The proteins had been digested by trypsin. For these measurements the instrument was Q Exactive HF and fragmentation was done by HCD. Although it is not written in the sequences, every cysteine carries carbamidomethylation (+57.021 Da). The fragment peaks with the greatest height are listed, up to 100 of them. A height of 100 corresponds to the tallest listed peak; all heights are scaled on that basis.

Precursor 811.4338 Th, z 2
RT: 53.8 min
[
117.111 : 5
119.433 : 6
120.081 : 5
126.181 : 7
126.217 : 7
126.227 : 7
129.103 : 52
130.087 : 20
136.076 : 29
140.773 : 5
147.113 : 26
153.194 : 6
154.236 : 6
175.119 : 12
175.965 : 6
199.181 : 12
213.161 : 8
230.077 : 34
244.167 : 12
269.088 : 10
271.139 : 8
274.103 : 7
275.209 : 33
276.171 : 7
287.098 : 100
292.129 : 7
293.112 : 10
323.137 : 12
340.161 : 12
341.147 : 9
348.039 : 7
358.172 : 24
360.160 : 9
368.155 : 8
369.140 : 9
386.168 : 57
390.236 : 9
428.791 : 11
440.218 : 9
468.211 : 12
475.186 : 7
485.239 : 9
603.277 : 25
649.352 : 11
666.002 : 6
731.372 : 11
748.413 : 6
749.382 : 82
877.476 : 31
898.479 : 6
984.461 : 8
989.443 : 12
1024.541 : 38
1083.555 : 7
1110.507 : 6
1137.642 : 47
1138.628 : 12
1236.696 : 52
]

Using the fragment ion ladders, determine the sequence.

For the precursor at m/z 811.4338 in charge state 2+, the neutral mass is 1620.853 Da.

Start at 19.018 (water plus a proton) and follow the y series from the C-terminus:
y1 147.113: +128.095 = K
y2 275.209: +128.096 = K
y3 390.236: +115.027 = D
y ion 749.382: +359.146 = a stretch of undetermined residues
y ion 877.476: +128.094 = K
y ion 1024.541: +147.065 = F
y ion 1137.642: +113.101 = L/I
y ion 1236.696: +99.054 = V
From the last y ion to the whole peptide (MH+): 385.16 = a stretch of undetermined residues

b ladder as read from the N-terminus, with a proton (1.007) as the base:
b2 230.077: +229.070 = maybe D + N; order not shown
b3 287.098: +57.021 = G
b4 386.168: +99.070 = V
b5 485.239: +99.071 = V

That gives [229.070 Da]GVVLFK[359.146 Da]DKK; these steps do not settle the rest. Read L as L or I.

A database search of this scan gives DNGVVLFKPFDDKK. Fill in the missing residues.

229.070 = DN (calculated 229.070)
359.146 = PFD (calculated 359.148)
Peptide mass: 1620.851 Da (calculated).

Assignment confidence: confident
Peak labels:
* 120.081 = Imm-F
* 129.103 = y1-H2O
* 130.087 = y1-NH3
* 147.113 = y1
* 213.161 = internal VL
* 230.077 = b2
* 269.088 = b3-H2O
* 271.139 = internal NGV
* 275.209 = y2
* 276.171 = internal FK
* 287.098 = b3
* 358.172 = a4
* 368.155 = b4-H2O
* 369.140 = b4-NH3
* 386.168 = b4
* 390.236 = y3
* 468.211 = b5-NH3
* 475.186 = internal PFDD
* 485.239 = b5
* 603.277 = internal PFDDK
* 731.372 = y6-H2O
* 749.382 = y6
* 877.476 = y7
* 1024.541 = y8
* 1137.642 = y9
* 1236.696 = y10